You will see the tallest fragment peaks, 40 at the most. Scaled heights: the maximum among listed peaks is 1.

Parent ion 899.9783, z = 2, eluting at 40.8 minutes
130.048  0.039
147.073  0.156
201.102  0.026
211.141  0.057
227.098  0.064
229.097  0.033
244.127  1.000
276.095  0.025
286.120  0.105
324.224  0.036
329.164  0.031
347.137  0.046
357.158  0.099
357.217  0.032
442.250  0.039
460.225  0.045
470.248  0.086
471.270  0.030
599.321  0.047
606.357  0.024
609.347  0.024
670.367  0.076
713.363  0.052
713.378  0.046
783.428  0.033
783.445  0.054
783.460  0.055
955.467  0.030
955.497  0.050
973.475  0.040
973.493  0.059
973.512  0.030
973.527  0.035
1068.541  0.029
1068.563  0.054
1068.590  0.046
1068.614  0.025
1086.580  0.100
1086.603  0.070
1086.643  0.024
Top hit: MATPLLM(ox)QALPMGALPQ
Est. probability: 90%
PTMs: oxidation on M7
Elemental formula: C79H135N19O22S3
Mass error: +12.7 ppm
Share of listed intensity explained: 78%
Bond coverage: 5 of 16
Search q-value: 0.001
Taxon: Homo sapiens
Measured neutral mass: 1797.942 Da
Assignments:
130.048  0.039 [y1-17]
147.073  0.156 [y1]
201.102  0.026 [internal PM-28]
211.141  0.057 [internal PL]
227.098  0.064 [y2-17]
229.097  0.033 [internal PM]
244.127  1.000 [y2]
276.095  0.025 [?]
286.120  0.105 [b3-18]
324.224  0.036 [internal PLL]
329.164  0.031 [?]
347.137  0.046 [internal M(ox)QA]
357.158  0.099 [internal PMGA]
357.217  0.032 [y3]
442.250  0.039 [?]
460.225  0.045 [internal LM(ox)QA]
470.248  0.086 [internal PMGAL]
471.270  0.030 [internal PLLM(ox)]
599.321  0.047 [internal PLLM(ox)Q]
606.357  0.024 [?]
609.347  0.024 [b6-18]
670.367  0.076 [internal PLLM(ox)QA]
713.363  0.052 [y7]
713.378  0.046 [?]
783.428  0.033 [?]
783.445  0.054 [?]
783.460  0.055 [?]
955.467  0.030 [b9-18]
955.497  0.050 [?]
973.475  0.040 [?]
973.493  0.059 [b9]
973.512  0.030 [?]
973.527  0.035 [?]
1068.541  0.029 [?]
1068.563  0.054 [b10-18]
1068.590  0.046 [?]
1068.614  0.025 [?]
1086.580  0.100 [b10]
1086.603  0.070 [?]
1086.643  0.024 [?]

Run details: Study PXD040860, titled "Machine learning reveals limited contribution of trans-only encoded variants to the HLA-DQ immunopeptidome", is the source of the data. Taxonomy: Homo sapiens. Sample conditions: run type: fraction series; strain: IHW09023; material: HLA-homozygous B lymphoblastoid cells; medium: RPMI with 15% fetal bovine serum and sodium pyruvate; extract: HLA-DQ-bound peptides (SPVL3 antibody affinity eluate); fraction: RP-HPLC fraction 27. Which protease was used? None; the peptides were measured undigested. The measurements were made on TripleTOF 5600.